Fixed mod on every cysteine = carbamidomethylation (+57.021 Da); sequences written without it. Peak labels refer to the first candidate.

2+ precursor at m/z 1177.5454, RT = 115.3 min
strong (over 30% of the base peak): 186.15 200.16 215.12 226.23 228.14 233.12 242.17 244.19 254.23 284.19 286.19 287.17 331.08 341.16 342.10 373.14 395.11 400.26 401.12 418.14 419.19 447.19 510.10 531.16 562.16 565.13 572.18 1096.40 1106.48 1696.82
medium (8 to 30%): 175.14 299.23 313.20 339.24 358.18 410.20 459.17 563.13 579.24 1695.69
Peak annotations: 244.19 [y2] | 358.18 [y3] | 459.17 [y4] | 572.18 [y5] | 1695.69 [y15] | 233.12 [b2] | 418.14 [b4] | 531.16 [b5] | 226.23 [y2-18] | 215.12 [b2-18] | 286.19 [b3-18] | 400.26 [b4-18] | 401.12 [b4-17]
Proposed sequence: MTANLQPGEYDMTCGLLTNPK (90%)
Modified residues: only the fixed ones
Precursor error: +0.4 ppm
Bond coverage: 8 of 20
Protein: Iron uptake system component EfeO (efeO, Q8XAS6)
Measured neutral mass: 2353.076 Da
Residues the ladder does not order: M1-T2, A3-N4, P7-L16, P20-K21

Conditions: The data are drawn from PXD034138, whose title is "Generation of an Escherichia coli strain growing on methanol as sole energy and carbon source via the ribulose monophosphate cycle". Taxon: Escherichia coli. The study compares the proteome of an ancestral methanol-dependent Escherichia coli strain (BW25113 ΔfrmA ΔtpiA expressing mdh, hps and phi) grown on methanol plus pyruvate with that of an evolved synthetic methylotroph grown on methanol alone. Five biological replicate cultures per strain were harvested at mid-exponential phase and analysed by label-free proteomics. Digestion: trypsin. MS used: Orbitrap Fusion Lumos. The fragment scans are low resolution (about ±0.5 m/z).